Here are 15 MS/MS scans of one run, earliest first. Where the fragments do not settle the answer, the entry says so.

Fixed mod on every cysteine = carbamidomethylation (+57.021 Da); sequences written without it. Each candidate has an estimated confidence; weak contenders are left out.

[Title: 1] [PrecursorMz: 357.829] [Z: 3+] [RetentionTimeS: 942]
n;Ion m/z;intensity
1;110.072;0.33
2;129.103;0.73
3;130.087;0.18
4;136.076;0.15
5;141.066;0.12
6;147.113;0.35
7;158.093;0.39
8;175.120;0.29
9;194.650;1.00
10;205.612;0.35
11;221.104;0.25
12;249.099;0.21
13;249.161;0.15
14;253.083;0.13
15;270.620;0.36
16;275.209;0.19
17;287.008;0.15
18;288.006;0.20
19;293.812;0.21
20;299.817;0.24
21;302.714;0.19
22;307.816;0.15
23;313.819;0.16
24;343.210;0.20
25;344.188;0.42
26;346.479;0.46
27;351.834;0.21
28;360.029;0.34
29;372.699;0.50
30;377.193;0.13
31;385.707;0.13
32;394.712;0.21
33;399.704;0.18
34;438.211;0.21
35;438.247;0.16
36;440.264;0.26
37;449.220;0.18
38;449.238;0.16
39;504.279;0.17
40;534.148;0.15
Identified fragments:
147.113 → y1 +K
275.209 → y2 +K
194.650 → y3++ +I
129.103 → y1-H2O
130.087 → y1-NH3
344.188 → y6-H3PO4++
394.712 → y7-H3PO4++
158.093 → a2
Best match: NATS[+79.9663]DDIKK [95%]
Mods: phosphorylation on S4 | Share of listed intensity explained: 33% | Protein: DnaJ homolog subfamily C member 5 (DNAJC5, Q9H3Z4) | Protein positions: 25-33 | Precursor neutral mass: 1070.465 Da | Stretches of unproven order: N1-D6

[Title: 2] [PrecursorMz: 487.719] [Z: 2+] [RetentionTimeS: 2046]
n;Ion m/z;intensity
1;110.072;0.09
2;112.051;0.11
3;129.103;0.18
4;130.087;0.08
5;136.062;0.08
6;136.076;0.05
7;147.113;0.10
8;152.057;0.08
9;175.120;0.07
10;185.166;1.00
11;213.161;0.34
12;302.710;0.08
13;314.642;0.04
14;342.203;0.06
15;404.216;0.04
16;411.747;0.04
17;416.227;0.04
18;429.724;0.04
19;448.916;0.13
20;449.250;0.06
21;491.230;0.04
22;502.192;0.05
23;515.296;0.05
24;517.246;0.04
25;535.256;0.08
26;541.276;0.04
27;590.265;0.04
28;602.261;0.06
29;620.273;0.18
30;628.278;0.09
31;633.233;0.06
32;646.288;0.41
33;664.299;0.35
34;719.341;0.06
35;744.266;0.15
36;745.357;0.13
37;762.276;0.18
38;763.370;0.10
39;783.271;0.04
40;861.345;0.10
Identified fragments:
147.113 → y1 +K
502.192 → y4 +S[+79.9663]TS
633.233 → y5 +M
762.276 → y6 +E
861.345 → y7 +V
213.161 → b2 +IV
342.203 → b3 +E
129.103 → y1-H2O
130.087 → y1-NH3
404.216 → y4-H3PO4
535.256 → y5-H3PO4
664.299 → y6-H3PO4
744.266 → y6-H2O
763.370 → y7-H3PO4
185.166 → a2
Best match: IVEMS[+79.9663]TSK [50%]; IVEMSTS[+79.9663]K [35%]; IVEMST[+79.9663]SK [15%]
Same sequence; the site is what is uncertain.
Precursor neutral mass: 973.423 Da

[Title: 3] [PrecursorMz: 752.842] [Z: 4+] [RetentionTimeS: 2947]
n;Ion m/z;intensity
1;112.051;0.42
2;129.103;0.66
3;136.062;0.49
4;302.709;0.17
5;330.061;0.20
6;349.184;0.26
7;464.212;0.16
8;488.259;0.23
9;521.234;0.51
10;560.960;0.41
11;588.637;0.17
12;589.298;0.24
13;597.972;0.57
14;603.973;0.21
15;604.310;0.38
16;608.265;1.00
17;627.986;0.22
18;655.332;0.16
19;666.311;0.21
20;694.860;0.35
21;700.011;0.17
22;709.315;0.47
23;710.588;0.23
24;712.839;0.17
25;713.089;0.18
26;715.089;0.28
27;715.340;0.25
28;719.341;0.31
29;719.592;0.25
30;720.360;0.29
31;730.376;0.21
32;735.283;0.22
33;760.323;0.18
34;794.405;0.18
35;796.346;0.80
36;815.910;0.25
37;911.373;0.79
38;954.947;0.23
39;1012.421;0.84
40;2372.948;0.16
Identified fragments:
349.184 → y3 +SSR
464.212 → y4 +D
521.234 → y5 +G
608.265 → y6 +S
709.315 → y7 +T
796.346 → y8 +S
911.373 → y9 +D
1012.421 → y10 +T
666.311 → b6
794.405 → b7 +K
694.860 → b13++
730.376 → b14++ +A
954.947 → b18-NH3++
Best match: [-17.0265]-QEKPAEKPAETPVATS[+79.9663]PTATDSTSGDSSR [70%]; [-17.0265]-QEKPAEKPAETPVATSPT[+79.9663]ATDSTSGDSSR [10%]; [-17.0265]-QEKPAEKPAETPVAT[+79.9663]SPTATDSTSGDSSR [10%]
Same sequence; the site is what is uncertain.
Protein: UV excision repair protein RAD23 homolog B (RAD23B, P54727) | Protein positions: 145-173 | Precursor neutral mass: 3007.339 Da

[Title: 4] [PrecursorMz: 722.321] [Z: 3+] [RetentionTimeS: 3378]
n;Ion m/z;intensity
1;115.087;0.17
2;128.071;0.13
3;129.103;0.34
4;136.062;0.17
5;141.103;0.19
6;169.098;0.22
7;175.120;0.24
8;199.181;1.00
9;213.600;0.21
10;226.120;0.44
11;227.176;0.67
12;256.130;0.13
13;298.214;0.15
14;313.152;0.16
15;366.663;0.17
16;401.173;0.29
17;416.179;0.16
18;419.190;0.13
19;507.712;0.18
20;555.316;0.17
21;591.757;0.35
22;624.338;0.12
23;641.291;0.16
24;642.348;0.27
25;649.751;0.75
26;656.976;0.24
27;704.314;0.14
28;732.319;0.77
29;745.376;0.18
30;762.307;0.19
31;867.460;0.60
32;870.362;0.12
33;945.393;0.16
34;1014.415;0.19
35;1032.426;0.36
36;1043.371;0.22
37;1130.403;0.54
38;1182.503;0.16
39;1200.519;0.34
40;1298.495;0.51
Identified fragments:
175.120 → y1 +R
419.190 → y3 +ED
732.319 → y6 +PSE
366.663 → y6++
1043.371 → y9 +GSS[+79.9663]
1130.403 → y10 +S
1298.495 → y12 +PA
649.751 → y12++
762.307 → y14++ +PQ
227.176 → b2 +LI
298.214 → b3 +A
555.316 → b6 +GAE
642.348 → b7 +S
867.460 → b9 +PQ
945.393 → y9-H3PO4
1032.426 → y10-H3PO4
1200.519 → y12-H3PO4
624.338 → b7-H2O
199.181 → a2
141.103 → int. PA-CO
169.098 → int. PA
226.120 → int. PQ
256.130 → int. PAS
313.152 → int. SPQ
Best match: LIAGAESPQPASGSS[+79.9663]PSEEDR [95%]
Mods: phosphorylation on S15 | Share of listed intensity explained: 73% | Protein: Protein kinase C epsilon type (PRKCE, Q02156) | Protein positions: 323-343 | Precursor neutral mass: 2163.941 Da | Stretches of unproven order: G4-E6, P8-Q9, P10-A11, G13-S15, P16-E18, E19-D20

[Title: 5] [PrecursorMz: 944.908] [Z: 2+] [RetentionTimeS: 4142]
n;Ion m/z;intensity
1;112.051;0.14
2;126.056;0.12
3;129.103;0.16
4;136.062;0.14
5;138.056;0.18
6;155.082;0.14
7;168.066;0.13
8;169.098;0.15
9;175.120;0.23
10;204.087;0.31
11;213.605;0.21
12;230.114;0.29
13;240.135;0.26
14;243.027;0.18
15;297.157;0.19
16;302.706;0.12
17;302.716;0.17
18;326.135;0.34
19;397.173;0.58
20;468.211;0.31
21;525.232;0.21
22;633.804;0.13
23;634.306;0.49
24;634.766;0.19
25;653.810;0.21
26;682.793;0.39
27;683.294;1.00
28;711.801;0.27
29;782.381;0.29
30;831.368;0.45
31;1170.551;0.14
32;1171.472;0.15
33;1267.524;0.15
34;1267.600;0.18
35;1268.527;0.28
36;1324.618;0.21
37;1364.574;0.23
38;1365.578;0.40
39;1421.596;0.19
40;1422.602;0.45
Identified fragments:
175.120 → y1 +R
1267.524 → y11
1364.574 → y12 +P
682.793 → y12++
1421.596 → y13 +G
326.135 → b3 +[+42.0106]-ADP
397.173 → b4 +A
468.211 → b5 +A
525.232 → b6 +G
633.804 → y12-H3PO4++
240.135 → int. PAA
297.157 → int. PAAG
Best match: [+42.0106]-ADPAAGPPPSEGEES[+79.9663]TVR [55%]; [+42.0106]-ADPAAGPPPSEGEEST[+79.9663]VR [20%]; [+42.0106]-ADPAAGPPPS[+79.9663]EGEESTVR [10%]
Same sequence; the site is what is uncertain.
Protein: Protein kinase C beta type (PRKCB, P05771) | Protein positions: 2-19 | Precursor neutral mass: 1887.801 Da

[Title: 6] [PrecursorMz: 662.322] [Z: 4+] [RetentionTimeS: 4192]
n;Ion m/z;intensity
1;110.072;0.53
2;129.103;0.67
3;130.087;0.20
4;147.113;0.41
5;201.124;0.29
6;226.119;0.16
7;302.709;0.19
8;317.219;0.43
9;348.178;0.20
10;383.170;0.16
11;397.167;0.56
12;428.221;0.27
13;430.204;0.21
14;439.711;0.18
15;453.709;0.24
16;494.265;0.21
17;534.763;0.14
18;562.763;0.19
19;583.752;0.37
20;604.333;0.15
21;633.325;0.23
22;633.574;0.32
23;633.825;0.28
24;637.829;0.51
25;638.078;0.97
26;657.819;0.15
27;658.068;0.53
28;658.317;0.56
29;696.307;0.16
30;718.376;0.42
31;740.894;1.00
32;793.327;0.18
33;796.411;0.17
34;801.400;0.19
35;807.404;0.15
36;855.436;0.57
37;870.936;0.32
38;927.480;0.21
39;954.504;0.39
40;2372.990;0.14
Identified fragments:
147.113 → y1 +K
317.219 → y3 +GI
604.333 → y6 +ATD
718.376 → y7 +N
855.436 → y8 +H
428.221 → y8++
954.504 → y9 +V
740.894 → y14++
494.265 → y14+++
870.936 → y16++ +ME
927.480 → y17++ +L
793.327 → b7
397.167 → b7++
453.709 → b8++ +L
583.752 → b10++ +ME
696.307 → b12++ +PQ
129.103 → y1-H2O
130.087 → y1-NH3
796.411 → y15-H2O++
348.178 → b7-H3PO4++
534.763 → b10-H3PO4++
637.829 → precursor-H3PO4++++
657.819 → precursor-H2O++++
658.068 → precursor-NH3++++
201.124 → int. TV
226.119 → int. PQ
110.072 → H immonium
638.078 → precursor-H3PO4++++ 13C
658.317 → precursor-NH3++++ 13C
Best match: KSSSS[+79.9663]VHLMEPQTTVVHNATDGIK [25%]; KSSS[+79.9663]SVHLMEPQTTVVHNATDGIK [20%]; KSS[+79.9663]SSVHLMEPQTTVVHNATDGIK [20%]; KS[+79.9663]SSSVHLMEPQTTVVHNATDGIK [20%]
Same sequence; the site is what is uncertain.
Protein: Isoform 5 of Calcium/calmodulin-dependent protein kinase type II subunit gamma (CAMK2G, Q13555-5) | Protein positions: 354-377 | Precursor neutral mass: 2645.259 Da

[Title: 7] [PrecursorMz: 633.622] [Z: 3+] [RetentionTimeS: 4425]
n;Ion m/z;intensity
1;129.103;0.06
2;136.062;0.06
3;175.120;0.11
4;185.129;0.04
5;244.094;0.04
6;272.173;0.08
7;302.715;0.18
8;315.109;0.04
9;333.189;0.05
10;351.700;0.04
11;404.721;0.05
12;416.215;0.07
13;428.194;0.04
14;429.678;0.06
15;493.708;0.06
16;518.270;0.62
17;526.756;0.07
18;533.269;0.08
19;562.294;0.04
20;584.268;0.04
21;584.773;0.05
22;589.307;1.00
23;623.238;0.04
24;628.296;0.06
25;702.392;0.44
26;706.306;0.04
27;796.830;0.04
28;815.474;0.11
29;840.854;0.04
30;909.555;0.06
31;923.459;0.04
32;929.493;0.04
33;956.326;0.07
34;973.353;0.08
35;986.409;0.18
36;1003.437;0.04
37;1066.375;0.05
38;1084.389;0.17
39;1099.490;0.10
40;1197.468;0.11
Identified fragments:
175.120 → y1 +R
333.189 → y3 +SA
518.270 → y5 +GQ
589.307 → y6 +A
702.392 → y7 +I
351.700 → y7++
815.474 → y8 +L
416.215 → b4
956.326 → b8
1084.389 → b9 +Q
1197.468 → b10 +L
628.296 → b6-H3PO4
986.409 → b9-H3PO4
1066.375 → b9-H2O
1099.490 → b10-H3PO4
185.129 → int. IA
244.094 → int. DQ
Best match: TSVQT[+79.9663]EDDQLIAGQSAR [80%]; T[+79.9663]SVQTEDDQLIAGQSAR [10%]; TS[+79.9663]VQTEDDQLIAGQSAR [10%]
Same sequence; the site is what is uncertain.
Precursor neutral mass: 1897.844 Da

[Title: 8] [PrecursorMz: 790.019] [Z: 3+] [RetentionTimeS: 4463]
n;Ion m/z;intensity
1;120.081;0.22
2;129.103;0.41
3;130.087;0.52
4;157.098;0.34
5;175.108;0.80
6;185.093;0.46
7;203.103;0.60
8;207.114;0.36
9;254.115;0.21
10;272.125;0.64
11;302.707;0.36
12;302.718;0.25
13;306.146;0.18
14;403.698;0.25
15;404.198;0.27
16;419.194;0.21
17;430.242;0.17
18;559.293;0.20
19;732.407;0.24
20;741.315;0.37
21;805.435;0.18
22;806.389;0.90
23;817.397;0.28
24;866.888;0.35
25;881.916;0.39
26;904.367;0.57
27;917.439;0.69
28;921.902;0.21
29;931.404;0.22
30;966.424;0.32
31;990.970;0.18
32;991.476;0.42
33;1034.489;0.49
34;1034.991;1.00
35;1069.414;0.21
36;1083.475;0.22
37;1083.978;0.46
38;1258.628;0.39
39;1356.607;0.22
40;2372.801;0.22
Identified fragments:
904.367 → y8
1356.607 → y12
966.424 → y17++
1083.475 → y19++ +SF
203.103 → b2 +TT
129.103 → y1-H2O
130.087 → y1-NH3
404.198 → y4-H3PO4
806.389 → y8-H3PO4
403.698 → y8-H3PO4++
1258.628 → y12-H3PO4
817.397 → y15-H3PO4++
881.916 → y16-H3PO4++
921.902 → y16-H2O++
917.439 → y17-H3PO4++
990.970 → y18-H3PO4++
1034.489 → y19-H3PO4++
185.093 → b2-H2O
272.125 → b3-H2O
419.194 → b4-H2O
175.108 → a2
306.146 → int. SFA
120.081 → F immonium
991.476 → y18-H3PO4++ 13C
1034.991 → y19-H3PO4++ 13C
1083.978 → y19++ 13C
Best match: TTSFAESCKPVQQPSAFGS[+79.9663]MK [70%]; TTSFAESCKPVQQPS[+79.9663]AFGSMK [20%]
Same sequence; the site is what is uncertain.
Protein: Glycogen synthase kinase-3 beta (GSK3B, P49841) | Protein positions: 7-27 | Precursor neutral mass: 2367.035 Da

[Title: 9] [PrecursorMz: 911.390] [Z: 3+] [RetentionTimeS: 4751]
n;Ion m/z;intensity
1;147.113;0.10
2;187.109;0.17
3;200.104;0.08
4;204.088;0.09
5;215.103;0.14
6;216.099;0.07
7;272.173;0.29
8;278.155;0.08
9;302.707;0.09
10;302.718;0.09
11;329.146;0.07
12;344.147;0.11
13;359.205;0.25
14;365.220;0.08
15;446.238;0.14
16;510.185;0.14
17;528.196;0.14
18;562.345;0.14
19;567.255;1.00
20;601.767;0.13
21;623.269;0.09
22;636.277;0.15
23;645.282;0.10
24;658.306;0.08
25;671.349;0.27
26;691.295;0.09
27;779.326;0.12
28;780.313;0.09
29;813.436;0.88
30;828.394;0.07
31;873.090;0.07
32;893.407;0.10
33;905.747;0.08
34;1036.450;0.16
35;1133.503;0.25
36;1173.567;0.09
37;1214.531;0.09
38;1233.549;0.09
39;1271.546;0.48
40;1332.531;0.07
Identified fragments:
272.173 → y2 +PR
359.205 → y3 +S
446.238 → y4 +S
671.349 → y6 +PQ
1036.450 → y9 +PTS[+79.9663]
1133.503 → y10 +P
567.255 → y10++
200.104 → b2 +QA
329.146 → b3 +E
658.306 → b6 +DTI
601.767 → y11-H3PO4++
645.282 → y12-H3PO4++
528.196 → b5-NH3
1214.531 → b12-H2O
216.099 → int. SQ
Best match: QAEDTISNASSQLSS[+79.9663]PPTS[+79.9663]PQSSPR [70%]; QAEDTISNASSQLSS[+79.9663]PPT[+79.9663]SPQSSPR [5%]; another sequence or form [25%]
Same sequence; the site is what is uncertain.
Precursor neutral mass: 2731.148 Da

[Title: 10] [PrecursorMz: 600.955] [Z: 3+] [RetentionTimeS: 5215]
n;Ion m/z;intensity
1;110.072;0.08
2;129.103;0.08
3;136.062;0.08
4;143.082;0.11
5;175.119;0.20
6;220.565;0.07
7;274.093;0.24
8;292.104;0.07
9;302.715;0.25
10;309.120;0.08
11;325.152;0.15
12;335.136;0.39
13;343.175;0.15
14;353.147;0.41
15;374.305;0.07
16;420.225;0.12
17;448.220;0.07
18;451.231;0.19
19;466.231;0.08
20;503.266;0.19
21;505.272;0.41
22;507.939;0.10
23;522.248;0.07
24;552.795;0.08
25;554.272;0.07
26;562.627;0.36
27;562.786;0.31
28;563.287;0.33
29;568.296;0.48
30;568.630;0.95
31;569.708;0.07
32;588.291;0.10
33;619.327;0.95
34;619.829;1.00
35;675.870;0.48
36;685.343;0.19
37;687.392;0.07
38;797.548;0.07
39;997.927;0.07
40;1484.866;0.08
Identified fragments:
175.119 → y1 +R
451.231 → y3 +FE
588.291 → y4 +H
685.343 → y5 +P
343.175 → y5++
505.272 → y8++ +RPA
562.786 → y9++ +D
619.327 → y10++ +I
675.870 → y11++ +L
554.272 → y9-NH3++
353.147 → b4-H3PO4
466.231 → b5-H3PO4
568.296 → precursor-H3PO4+++
110.072 → H immonium
563.287 → y9++ 13C
568.630 → precursor-H3PO4+++ 13C
619.829 → y10++ 13C
Best match: [-17.0265]-QAS[+79.9663]TLIDRPAPHFER [65%]; [-17.0265]-QAST[+79.9663]LIDRPAPHFER [30%]
Same sequence; the site is what is uncertain.
Protein: Band 4.1-like protein 2 (EPB41L2, O43491) | Protein positions: 527-541 | Precursor neutral mass: 1799.843 Da

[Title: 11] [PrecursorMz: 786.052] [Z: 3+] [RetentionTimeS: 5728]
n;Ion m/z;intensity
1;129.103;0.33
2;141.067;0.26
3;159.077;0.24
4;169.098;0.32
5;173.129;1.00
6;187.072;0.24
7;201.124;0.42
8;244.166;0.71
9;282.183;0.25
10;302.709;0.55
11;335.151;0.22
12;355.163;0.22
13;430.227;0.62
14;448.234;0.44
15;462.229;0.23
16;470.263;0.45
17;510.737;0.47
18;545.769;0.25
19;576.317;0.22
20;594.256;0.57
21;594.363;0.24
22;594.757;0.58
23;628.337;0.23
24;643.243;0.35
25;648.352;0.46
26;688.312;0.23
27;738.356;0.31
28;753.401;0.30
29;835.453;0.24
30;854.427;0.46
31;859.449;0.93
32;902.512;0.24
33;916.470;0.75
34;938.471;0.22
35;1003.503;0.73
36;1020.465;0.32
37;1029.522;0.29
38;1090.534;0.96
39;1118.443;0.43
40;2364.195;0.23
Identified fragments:
335.151 → y2 +CR
448.234 → y3 +L
648.352 → y5 +SI
859.449 → y7 +PN
430.227 → y7++
916.470 → y8 +G
1003.503 → y9 +S
1090.534 → y10 +S
545.769 → y10++
938.471 → y18++
201.124 → b2 +SI
738.356 → b6
1029.522 → y20-H3PO4++
628.337 → b13-H3PO4++
173.129 → a2
Best match: SIS[+79.9663]LTRPGSSSLSSGPNSILCR [85%]; another sequence or form [15%]
Mods: phosphorylation on S3 | Share of listed intensity explained: 47% | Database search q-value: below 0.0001 | Protein: Pleckstrin homology domain-containing family A member 2 (PLEKHA2, Q9HB19) | Protein positions: 312-333 | Precursor neutral mass: 2355.134 Da | Stretches of unproven order: S1-I2, S3-L4, T5-R6, P7-L12, P16-N17, S18-I19, C21-R22

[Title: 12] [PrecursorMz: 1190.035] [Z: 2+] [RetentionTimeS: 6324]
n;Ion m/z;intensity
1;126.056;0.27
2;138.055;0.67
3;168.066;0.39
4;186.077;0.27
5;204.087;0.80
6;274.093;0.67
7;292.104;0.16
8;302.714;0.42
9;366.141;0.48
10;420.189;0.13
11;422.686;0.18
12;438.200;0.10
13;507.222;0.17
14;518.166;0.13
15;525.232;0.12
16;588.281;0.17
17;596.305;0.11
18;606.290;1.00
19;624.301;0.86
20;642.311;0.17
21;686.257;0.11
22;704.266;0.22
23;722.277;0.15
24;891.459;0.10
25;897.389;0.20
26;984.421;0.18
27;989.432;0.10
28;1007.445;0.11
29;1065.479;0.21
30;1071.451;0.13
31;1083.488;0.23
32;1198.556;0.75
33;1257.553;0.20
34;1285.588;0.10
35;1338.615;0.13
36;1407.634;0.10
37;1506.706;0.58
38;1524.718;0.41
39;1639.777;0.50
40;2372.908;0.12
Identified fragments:
1198.556 → y12
1285.588 → y13 +S
1639.777 → y17
1007.445 → b10
1083.488 → y11-H2O
1524.718 → y16-H2O
642.311 → b7-H3PO4
722.277 → b7-H2O
989.432 → b10-H2O
Best match: SS[+79.9663]PTTSVPAVSSPPMGNQSGQSVP [35%]; SSPTT[+79.9663]SVPAVSSPPMGNQSGQSVP [5%]; SSPT[+79.9663]TSVPAVSSPPMGNQSGQSVP [5%]; S[+79.9663]SPTTSVPAVSSPPMGNQSGQSVP [5%]; another sequence or form [50%]
Same sequence; the site is what is uncertain.
Precursor neutral mass: 2378.055 Da

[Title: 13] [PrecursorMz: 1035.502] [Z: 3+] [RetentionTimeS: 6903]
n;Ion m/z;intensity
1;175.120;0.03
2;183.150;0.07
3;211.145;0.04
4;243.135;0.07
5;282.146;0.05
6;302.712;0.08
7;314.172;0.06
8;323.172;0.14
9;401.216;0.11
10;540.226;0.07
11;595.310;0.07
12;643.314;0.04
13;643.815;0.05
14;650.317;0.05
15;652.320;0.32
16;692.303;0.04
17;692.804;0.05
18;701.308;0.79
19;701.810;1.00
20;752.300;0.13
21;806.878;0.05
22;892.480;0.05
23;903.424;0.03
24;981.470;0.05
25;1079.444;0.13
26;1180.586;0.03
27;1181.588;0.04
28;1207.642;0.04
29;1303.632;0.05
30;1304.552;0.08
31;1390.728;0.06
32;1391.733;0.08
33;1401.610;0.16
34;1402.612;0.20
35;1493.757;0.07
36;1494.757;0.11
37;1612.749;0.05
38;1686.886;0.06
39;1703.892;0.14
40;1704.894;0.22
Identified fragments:
175.120 → y1 +R
401.216 → y3 +PE
752.300 → y6 +PSS[+79.9663]
1079.444 → y9 +PTE
540.226 → y9++
1304.552 → y11 +PQ
1401.610 → y12 +P
701.308 → y12++
243.135 → b2 +LE
314.172 → b3 +A
595.310 → b6 +PPS
892.480 → b9 +PSL
1493.757 → b16
1703.892 → b18 +PL
981.470 → y9-H3PO4
1303.632 → y12-H3PO4
652.320 → y12-H3PO4++
692.303 → y12-H2O++
183.150 → int. PL-CO
211.145 → int. PL
282.146 → int. PPS
323.172 → int. PPQ
650.317 → int. PPQPTE
692.804 → y12-H2O++ 13C
701.810 → y12++ 13C
1402.612 → y12 13C
1494.757 → b16 13C
1704.894 → b18 13C
Best match: LEAPPSPSLGSGLGTEPLPPQPTEPSS[+79.9663]PER [75%]; LEAPPSPSLGSGLGTEPLPPQPTEPS[+79.9663]SPER [15%]
Same sequence; the site is what is uncertain.
Protein: Capping protein, Arp2/3 and myosin-I linker protein 2 (CARMIL2, Q6F5E8) | Protein positions: 1390-1419 | Precursor neutral mass: 3103.484 Da

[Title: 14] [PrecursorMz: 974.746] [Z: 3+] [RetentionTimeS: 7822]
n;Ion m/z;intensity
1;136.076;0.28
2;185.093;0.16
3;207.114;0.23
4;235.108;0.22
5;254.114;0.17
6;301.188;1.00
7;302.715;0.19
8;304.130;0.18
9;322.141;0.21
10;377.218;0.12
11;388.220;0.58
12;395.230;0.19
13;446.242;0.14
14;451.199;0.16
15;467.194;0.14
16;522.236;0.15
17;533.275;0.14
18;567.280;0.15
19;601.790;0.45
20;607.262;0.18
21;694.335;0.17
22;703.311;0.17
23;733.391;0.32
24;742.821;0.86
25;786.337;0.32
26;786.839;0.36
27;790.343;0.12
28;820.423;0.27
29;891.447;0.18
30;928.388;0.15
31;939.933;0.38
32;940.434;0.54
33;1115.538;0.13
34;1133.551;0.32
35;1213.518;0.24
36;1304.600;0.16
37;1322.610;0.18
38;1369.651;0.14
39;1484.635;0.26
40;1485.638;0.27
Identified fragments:
301.188 → y3 +PGK
388.220 → y4 +S
733.391 → y7 +PTF
820.423 → y8 +S
1133.551 → y11 +PSE
567.280 → y11++
1484.635 → y14 +PSS[+79.9663]
742.821 → y14++
786.337 → y15++ +S
939.933 → y18++ +PPL
235.108 → b2 +AY
322.141 → b3 +S
703.311 → b6 +YFA
790.343 → b7 +S
1115.538 → y11-H2O
601.790 → y12-H3PO4++
304.130 → b3-H2O
467.194 → b4-H2O
207.114 → a2
185.093 → int. SP
395.230 → int. PPLS
136.076 → Y immonium
786.839 → y15++ 13C
940.434 → y18++ 13C
1485.638 → y14 13C
Best match: AYSYFASSS[+79.9663]PPLSPSS[+79.9663]PSESPTFSPGK [50%]; AYSYFASSS[+79.9663]PPLSPSSPS[+79.9663]ESPTFSPGK [25%]; AYSYFASS[+79.9663]SPPLSPSS[+79.9663]PSESPTFSPGK [5%]; another sequence or form [20%]
Same sequence; the site is what is uncertain.
Protein: Protein bassoon (BSN, Q9UPA5) | Protein positions: 1469-1495 | Precursor neutral mass: 2921.216 Da

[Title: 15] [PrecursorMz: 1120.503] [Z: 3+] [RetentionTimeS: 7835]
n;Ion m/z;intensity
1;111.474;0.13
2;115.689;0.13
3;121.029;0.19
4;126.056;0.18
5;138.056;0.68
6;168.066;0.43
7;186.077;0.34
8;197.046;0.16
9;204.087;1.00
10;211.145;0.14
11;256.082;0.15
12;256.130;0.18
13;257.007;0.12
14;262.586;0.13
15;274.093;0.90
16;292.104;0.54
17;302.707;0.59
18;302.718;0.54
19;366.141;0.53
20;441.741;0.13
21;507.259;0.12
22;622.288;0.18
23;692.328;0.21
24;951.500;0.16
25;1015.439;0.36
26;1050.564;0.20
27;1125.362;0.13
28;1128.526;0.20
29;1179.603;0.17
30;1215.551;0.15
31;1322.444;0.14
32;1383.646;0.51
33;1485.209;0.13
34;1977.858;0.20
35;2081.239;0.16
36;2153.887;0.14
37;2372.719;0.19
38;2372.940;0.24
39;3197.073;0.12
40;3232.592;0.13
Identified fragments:
507.259 → y4
622.288 → y5 +D
1015.439 → y8 +YTE
1128.526 → y9 +L
1215.551 → y10 +S
1383.646 → y12 +PA
692.328 → y12++
211.145 → b2 +IP
951.500 → b9
1050.564 → b10 +V
1179.603 → b11 +E
256.130 → int. PAS
Best match: IPPTPMNSLVESS[+79.9663]PSTEEPASLYTEDMTQK [55%]; IPPTPMNSLVESSPS[+79.9663]TEEPASLYTEDMTQK [15%]; IPPTPMNSLVESSPST[+79.9663]EEPASLYTEDMTQK [10%]; IPPTPMNSLVES[+79.9663]SPSTEEPASLYTEDMTQK [10%]
Same sequence; the site is what is uncertain.
Protein: Protein prune homolog 2 (PRUNE2, Q8WUY3) | Protein positions: 608-637 | Precursor neutral mass: 3358.487 Da

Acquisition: Sample organism: Homo sapiens. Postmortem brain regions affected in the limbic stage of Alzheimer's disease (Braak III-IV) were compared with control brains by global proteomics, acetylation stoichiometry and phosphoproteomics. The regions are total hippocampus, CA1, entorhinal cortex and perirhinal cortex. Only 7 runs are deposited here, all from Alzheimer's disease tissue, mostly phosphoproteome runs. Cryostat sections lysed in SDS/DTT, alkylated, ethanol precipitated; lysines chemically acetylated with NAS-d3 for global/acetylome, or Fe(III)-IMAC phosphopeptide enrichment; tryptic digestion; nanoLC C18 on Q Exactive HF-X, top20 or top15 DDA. Digestion: trypsin. Fragmentation mode: HCD.